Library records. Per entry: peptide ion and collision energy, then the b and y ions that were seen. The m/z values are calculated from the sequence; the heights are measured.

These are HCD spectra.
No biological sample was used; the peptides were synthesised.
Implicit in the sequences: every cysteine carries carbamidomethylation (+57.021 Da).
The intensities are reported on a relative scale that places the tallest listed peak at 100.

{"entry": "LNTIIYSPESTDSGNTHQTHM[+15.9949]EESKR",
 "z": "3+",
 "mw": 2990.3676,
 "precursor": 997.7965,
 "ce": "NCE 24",
 "mz_values": [175.119, 228.134, 329.182, 442.266, 555.350, 829.371, 1093.972, 1137.488, 1219.020, 1275.562, 1332.104],
 "intensity_values": [12, 28, 73, 56, 16, 14, 96, 63, 100, 66, 14],
 "label": ["y1", "b2", "b3", "b4", "b5", "y14++", "y19++", "y20++", "y21++", "y22++", "y23++"]}

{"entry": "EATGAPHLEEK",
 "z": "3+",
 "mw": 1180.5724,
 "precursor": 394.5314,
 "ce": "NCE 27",
 "mz_values": [147.113, 201.087, 276.155, 328.174, 376.701, 405.198, 412.219, 440.730, 491.254, 518.282, 526.772, 655.341, 752.394, 880.452],
 "intensity_values": [14, 5, 14, 24, 100, 3, 18, 76, 36, 16, 2, 14, 38, 4],
 "label": ["y1", "b2", "y2", "y5++", "y6++", "y3", "y7++", "y8++", "y9++", "y4", "y10++", "y5", "y6", "y8"]}

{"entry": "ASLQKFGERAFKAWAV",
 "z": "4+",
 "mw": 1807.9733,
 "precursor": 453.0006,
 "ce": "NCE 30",
 "mz_values": [118.086, 159.076, 189.123, 375.203, 470.594, 478.933, 509.277, 539.296, 540.960, 550.975, 564.639, 567.806, 579.986, 618.330, 641.341, 675.382, 682.378, 705.388, 717.896, 732.404, 769.417, 810.936],
 "intensity_values": [27, 24, 22, 6, 5, 5, 8, 15, 18, 45, 13, 28, 100, 6, 44, 7, 18, 64, 9, 5, 27, 4],
 "label": ["y1", "b2", "y2", "y3", "y12+++", "b13+++", "b9++", "y9++", "b14+++", "y14+++", "b15+++", "y10++", "y15+++", "b11++", "y11++", "b6", "b12++", "y12++", "b13++", "b7", "y13++", "b14++"]}

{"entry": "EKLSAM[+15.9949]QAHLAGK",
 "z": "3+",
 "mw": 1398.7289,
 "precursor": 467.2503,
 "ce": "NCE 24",
 "mz_values": [147.113, 204.134, 258.145, 263.161, 275.171, 298.679, 362.709, 371.229, 388.255, 402.700, 436.226, 438.218, 458.261, 471.745, 506.748, 515.261, 525.314, 529.298, 563.290, 571.803, 596.352, 598.808, 627.319, 635.850, 676.333, 724.410, 871.445, 942.483, 1029.515],
 "intensity_values": [5, 6, 4, 4, 8, 1, 1, 10, 6, 1, 13, 1, 1, 19, 6, 71, 15, 1, 8, 100, 8, 3, 9, 2, 1, 7, 1, 2, 1],
 "label": ["y1", "y2", "b2", "y5++", "y3", "y6++", "y7++", "b3", "y4", "b7++", "y8++", "b8++", "b4", "y9++", "b9++", "y10++", "y5", "b5", "b10++", "y11++", "y6", "b11++", "b12++", "y12++", "b6", "y7", "y8", "y9", "y10"]}

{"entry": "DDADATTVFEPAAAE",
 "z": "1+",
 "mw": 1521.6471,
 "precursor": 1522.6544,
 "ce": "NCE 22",
 "mz_values": [290.135, 458.225, 488.162, 587.267, 589.210, 690.258, 734.336, 789.326, 833.404, 934.452, 936.395, 1035.499, 1065.437, 1106.536, 1162.490, 1233.527, 1304.564, 1375.601],
 "intensity_values": [1, 100, 3, 40, 9, 10, 50, 45, 11, 10, 33, 5, 99, 2, 2, 11, 25, 21],
 "label": ["y3", "y5", "b5", "y6", "b6", "b7", "y7", "b8", "y8", "y9", "b9", "y10", "b10", "y11", "b11", "b12", "b13", "b14"]}

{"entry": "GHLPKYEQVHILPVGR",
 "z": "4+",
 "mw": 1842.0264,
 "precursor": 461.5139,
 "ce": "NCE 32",
 "mz_values": [175.119, 195.088, 214.634, 232.140, 271.176, 308.172, 331.209, 396.248, 397.209, 428.262, 434.903, 472.598, 477.246, 480.277, 512.628, 526.780, 541.346, 550.323, 574.333, 595.309, 651.851, 655.864, 719.912, 806.454, 1052.552],
 "intensity_values": [11, 32, 20, 4, 4, 24, 8, 3, 19, 100, 4, 3, 4, 3, 8, 5, 19, 5, 4, 47, 7, 7, 2, 2, 6],
 "label": ["y1", "b2", "y4++", "y2", "y5++", "b3", "y3", "y7++", "b10+++", "y4", "b11+++", "b12+++", "b8++", "y12+++", "y13+++", "b9++", "y5", "y14+++", "y10++", "b10++", "b11++", "y11++", "y12++", "b14++", "b9"]}

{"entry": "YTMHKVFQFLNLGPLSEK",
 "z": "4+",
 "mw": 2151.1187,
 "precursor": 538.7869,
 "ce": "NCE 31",
 "mz_values": [147.113, 265.118, 287.166, 315.676, 363.187, 470.573, 476.271, 518.258, 533.218, 573.324, 591.792, 630.346, 648.334, 705.355, 743.430, 760.381, 761.897, 857.473, 907.449, 1035.508, 1182.576],
 "intensity_values": [19, 7, 46, 7, 44, 1, 31, 4, 1, 100, 25, 56, 17, 45, 10, 4, 4, 6, 2, 3, 1],
 "label": ["y1", "b2", "y5++", "y6++", "y3", "b11+++", "y4", "b8++", "b4", "y5", "b9++", "y6", "b10++", "b11++", "y7", "b6", "b12++", "y8", "b7", "b8", "b9"]}

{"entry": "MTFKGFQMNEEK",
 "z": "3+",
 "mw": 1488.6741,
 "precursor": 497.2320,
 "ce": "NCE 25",
 "mz_values": [147.113, 233.095, 260.124, 276.155, 283.144, 325.644, 389.674, 405.198, 420.707, 486.228, 508.259, 519.241, 543.249, 555.766, 607.770, 629.300, 650.281, 679.824, 712.349, 778.340, 840.407, 925.408, 971.448, 982.430, 1085.491, 1110.525, 1214.533],
 "intensity_values": [5, 10, 1, 5, 1, 1, 1, 1, 2, 1, 1, 7, 1, 16, 1, 56, 14, 100, 2, 3, 3, 2, 1, 16, 1, 2, 1],
 "label": ["y1", "b2", "y4++", "y2", "b5++", "y5++", "y6++", "y3", "b7++", "b8++", "b4", "y4", "b9++", "y9++", "b10++", "y10++", "y5", "y11++", "b6", "y6", "b7", "y7", "b8", "y8", "b9", "y9", "b10"]}